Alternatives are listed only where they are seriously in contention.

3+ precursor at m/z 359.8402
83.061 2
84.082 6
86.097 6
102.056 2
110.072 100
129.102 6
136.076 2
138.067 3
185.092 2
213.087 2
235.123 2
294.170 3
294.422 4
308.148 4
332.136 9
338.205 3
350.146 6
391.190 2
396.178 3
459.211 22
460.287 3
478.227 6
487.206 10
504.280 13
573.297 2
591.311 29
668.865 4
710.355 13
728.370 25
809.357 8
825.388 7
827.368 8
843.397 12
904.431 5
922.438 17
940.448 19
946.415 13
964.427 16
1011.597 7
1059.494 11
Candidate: HPDHSSREL
Assignment confidence: confident
Runners-up: none
Modifications: none; Error: -1.1 ppm; Bond coverage: 6 of 8; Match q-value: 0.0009; Source protein: Alpha-(1,6)-fucosyltransferase (FUT8, Q9BYC5); Location: 35-43; Species: Homo sapiens; Stretches of unproven order: S6-E8
Identified fragments:
86.097 immonium L/I
102.056 immonium E
110.072 immonium H
185.092 internal PD-CO
213.087 internal PD
332.136 b3-H2O
350.146 b3
459.211 a4
487.206 b4
504.280 y4
573.297 y5-H2O
591.311 y5
710.355 y6-H2O
728.370 y6
825.388 y7-H2O
843.397 y7
922.438 y8-H2O
940.448 y8
946.415 b8

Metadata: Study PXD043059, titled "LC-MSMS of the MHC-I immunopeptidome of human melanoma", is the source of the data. The material is from Homo sapiens. No enzymatic digestion preceded the measurement of these peptides. Acquisition was done on orbitrap.